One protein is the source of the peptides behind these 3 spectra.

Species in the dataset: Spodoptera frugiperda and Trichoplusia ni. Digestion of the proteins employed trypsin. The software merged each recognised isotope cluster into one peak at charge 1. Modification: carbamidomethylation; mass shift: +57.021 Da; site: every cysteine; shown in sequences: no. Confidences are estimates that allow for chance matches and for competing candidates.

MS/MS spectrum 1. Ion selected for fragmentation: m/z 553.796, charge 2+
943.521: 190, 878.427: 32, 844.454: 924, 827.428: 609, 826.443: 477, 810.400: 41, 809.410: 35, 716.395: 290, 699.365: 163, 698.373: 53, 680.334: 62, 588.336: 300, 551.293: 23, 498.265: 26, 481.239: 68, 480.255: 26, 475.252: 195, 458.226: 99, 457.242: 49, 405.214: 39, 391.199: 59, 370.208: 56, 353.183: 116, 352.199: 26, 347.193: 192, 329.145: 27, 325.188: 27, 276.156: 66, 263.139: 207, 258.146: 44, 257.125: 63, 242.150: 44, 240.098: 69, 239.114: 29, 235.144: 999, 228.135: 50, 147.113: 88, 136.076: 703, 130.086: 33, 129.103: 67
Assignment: YVQQLQAEK (prob. 0.99)
Peak identities: 235.14 a2, 844.45 y7, 136.08 imm. Y, 827.43 y7-NH3, 826.44 y7-H2O, 588.34 y5, 716.40 y6, 263.14 b2, 475.25 y4, 347.19 y3, 943.52 y8, 699.37 y6-NH3, 458.23 y4-NH3, 147.11 y1, 129.10 y1-H2O, 276.16 y2, 257.13 QQ internal, 391.20 b3, 370.21 QQL internal, 228.14 VQ internal, 457.24 y4-H2O, 258.15 y2-H2O, 242.15 QL internal, 130.09 y1-NH3, 329.15 QAE internal, 498.27 QQLQ internal

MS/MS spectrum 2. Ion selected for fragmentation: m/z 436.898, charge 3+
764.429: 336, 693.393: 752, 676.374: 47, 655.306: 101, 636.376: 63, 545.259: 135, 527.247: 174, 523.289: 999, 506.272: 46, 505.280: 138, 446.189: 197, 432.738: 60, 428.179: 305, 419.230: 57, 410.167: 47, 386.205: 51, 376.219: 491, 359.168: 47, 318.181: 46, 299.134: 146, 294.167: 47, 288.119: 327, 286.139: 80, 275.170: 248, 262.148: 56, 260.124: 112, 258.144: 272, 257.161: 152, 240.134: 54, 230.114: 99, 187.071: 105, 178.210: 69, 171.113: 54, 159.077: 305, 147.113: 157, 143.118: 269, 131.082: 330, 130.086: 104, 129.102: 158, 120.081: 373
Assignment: SATGEVAGIFTQK (prob. 0.99)
Peak identities: 523.29 y4, 693.39 y6, 376.22 y3, 120.08 imm. F, 764.43 y7, 131.08 a2, 288.12 TGE internal, 159.08 b2, 428.18 b5-H2O, 258.14 y2-NH3, 143.12 VA-CO internal, 275.17 y2, 446.19 b5, 527.25 b6-H2O, 129.10 y1-H2O, 147.11 y1, 257.16 y2-H2O, 299.13 b4-H2O, 505.28 y4-H2O, 545.26 b6, 260.12 b3, 187.07 GE internal, 130.09 y1-NH3, 655.31 b8-H2O, 230.11 TQ internal, 286.14 GEV internal, 636.38 y5, 419.23 GIFT internal, 262.15 y4(2+), 171.11 VA internal, 676.37 y6-NH3, 318.18 GIF internal

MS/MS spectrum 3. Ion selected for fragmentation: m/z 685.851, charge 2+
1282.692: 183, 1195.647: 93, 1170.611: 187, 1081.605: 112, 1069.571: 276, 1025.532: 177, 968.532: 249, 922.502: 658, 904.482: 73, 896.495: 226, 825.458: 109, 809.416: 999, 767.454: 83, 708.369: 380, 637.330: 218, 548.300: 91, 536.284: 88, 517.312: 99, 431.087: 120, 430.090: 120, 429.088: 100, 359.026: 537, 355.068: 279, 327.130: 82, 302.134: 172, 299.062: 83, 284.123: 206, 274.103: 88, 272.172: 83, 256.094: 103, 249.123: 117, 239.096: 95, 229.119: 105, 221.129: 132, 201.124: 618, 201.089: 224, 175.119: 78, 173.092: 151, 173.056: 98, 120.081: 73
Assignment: AETFLTATTYPR (prob. 0.99)
Peak identities: 809.42 y7, 922.50 y8, 708.37 y6, 1069.57 y9, 201.09 b2, 637.33 y5, 284.12 b3-H2O, 1170.61 y10, 302.13 b3, 173.09 a2, 221.13 TF-CO internal, 249.12 TF internal, 536.28 y4, 272.17 y2, 175.12 y1, 120.08 imm. F

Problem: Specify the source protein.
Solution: Eukaryotic translation initiation factor 2A (LOC113492764, A0A7E5VD70, Trichoplusia ni).

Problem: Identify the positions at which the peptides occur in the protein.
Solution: SATGEVAGIFTQK (109-121), YVQQLQAEK (156-164), AETFLTATTYPR (366-377).

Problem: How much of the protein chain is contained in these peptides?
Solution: Covered: 34 of 568 residues = 6%.